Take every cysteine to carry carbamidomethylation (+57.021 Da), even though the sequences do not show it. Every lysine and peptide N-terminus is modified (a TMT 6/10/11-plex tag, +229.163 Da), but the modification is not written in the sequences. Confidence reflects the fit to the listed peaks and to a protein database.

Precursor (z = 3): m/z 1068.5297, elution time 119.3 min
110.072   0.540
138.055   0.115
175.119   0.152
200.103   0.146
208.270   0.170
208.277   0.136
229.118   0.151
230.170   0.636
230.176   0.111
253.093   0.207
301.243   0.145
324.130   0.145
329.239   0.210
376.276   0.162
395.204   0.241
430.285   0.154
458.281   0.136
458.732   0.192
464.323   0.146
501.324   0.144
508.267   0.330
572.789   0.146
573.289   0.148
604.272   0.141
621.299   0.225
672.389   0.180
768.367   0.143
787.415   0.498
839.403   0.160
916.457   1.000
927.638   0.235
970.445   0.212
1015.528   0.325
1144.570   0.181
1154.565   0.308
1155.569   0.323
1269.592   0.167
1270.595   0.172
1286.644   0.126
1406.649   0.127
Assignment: VTAGNDEVEAAAQAAGIHDAIMAFPEGYR [0.99]
Modified residues: only the fixed ones
Error: +3.6 ppm
Matched intensity: 78%
Cleavages seen: 18 of 28
Source protein: ATP-binding cassette sub-family B member 6 (ABCB6, Q9NP58)
Location: 689-717
Precursor neutral mass: 3202.567 Da
Residues the ladder does not order: G4-N5, A12-I17, A20-I21, P25-E26, G27-Y28
Peak annotations:
- y1, 175.119
- y3, 395.204
- y5, 621.299
- y6, 768.367
- y7, 839.403
- y8, 970.445
- y10, 1154.565
- y11, 1269.592
- y12, 1406.649
- b1, 329.239
- b2, 430.285
- b3, 501.324
- b5, 672.389
- b6, 787.415
- b7, 916.457
- b8, 1015.528
- b9, 1144.570
- b11, 1286.644
- y5-NH3, 604.272
- a1, 301.243
- int AQ, 200.103
- int EV, 229.118
- int HD, 253.093
- int HDA, 324.130
- H immonium, 110.072
- whole tag, 230.170
- y10 iso1, 1155.569
- y11 iso1, 1270.595

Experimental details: The sample is from Homo sapiens. Recorded for this sample: run type: fraction series; material: cells; fraction: 4. Proteolysis: trypsin. The measurements used Q Exactive HF as the mass spectrometer and HCD for fragmentation.